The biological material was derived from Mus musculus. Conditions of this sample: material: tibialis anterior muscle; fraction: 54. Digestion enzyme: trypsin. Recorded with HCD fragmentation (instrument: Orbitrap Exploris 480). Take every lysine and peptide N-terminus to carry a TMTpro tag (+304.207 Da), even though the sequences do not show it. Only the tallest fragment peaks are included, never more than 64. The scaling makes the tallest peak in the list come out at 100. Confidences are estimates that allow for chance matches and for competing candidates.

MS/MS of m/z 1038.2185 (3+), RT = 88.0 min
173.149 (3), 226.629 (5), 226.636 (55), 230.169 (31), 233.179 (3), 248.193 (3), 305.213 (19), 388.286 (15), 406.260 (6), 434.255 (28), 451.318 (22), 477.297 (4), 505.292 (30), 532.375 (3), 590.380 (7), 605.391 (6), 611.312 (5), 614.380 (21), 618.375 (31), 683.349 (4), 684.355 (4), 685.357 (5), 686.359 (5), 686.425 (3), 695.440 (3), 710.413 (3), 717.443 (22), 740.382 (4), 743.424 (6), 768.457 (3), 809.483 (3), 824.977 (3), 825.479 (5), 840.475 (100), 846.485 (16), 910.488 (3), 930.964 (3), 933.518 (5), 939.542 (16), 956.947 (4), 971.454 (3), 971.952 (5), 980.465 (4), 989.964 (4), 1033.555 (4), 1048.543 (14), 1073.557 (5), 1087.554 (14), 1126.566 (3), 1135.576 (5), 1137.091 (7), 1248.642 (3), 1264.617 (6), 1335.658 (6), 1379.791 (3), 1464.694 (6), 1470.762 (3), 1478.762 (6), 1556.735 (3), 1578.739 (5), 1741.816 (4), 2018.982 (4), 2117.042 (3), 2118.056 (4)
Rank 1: EAIVESDSEAENYKVPEYK [0.99]
Formula: C120[13C]21H221N25[15N]6O46
Matched intensity: 66%
Backbone bonds with an ion: 18 of 18
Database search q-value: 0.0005
Taxon: Mus musculus
Precursor neutral mass: 3111.634 Da
Identified fragments:
173.149 3 ?
226.629 5 ?
226.636 55 ?
230.169 31 ?
233.179 3 ?
248.193 3 ?
305.213 19 cleaved tag
388.286 15 ?
406.260 6 a1
434.255 28 b1
451.318 22 y1
477.297 4 a2
505.292 30 b2
532.375 3 internal KV
590.380 7 a3
605.391 6 ?
611.312 5 ?
614.380 21 y2
618.375 31 b3
683.349 4 ?
684.355 4 ?
685.357 5 ?
686.359 5 ?
686.425 3 y6++
695.440 3 internal YKV
710.413 3 internal NYK
717.443 22 b4
740.382 4 ?
743.424 6 y3
768.457 3 ?
809.483 3 internal NYKV
824.977 3 y8++
825.479 5 y8++ isotope
840.475 100 y4
846.485 16 b5
910.488 3 ?
930.964 3 ?
933.518 5 b6
939.542 16 y5
956.947 4 ?
971.454 3 ?
971.952 5 ?
980.465 4 ?
989.964 4 ?
1033.555 4 ?
1048.543 14 b7
1073.557 5 ?
1087.554 14 b14++
1126.566 3 ?
1135.576 5 b8
1137.091 7 b15++
1248.642 3 ?
1264.617 6 b9
1335.658 6 b10
1379.791 3 ?
1464.694 6 b11
1470.762 3 ?
1478.762 6 ?
1556.735 3 ?
1578.739 5 b12
1741.816 4 b13
2018.982 4 ?
2117.042 3 ?
2118.056 4 ?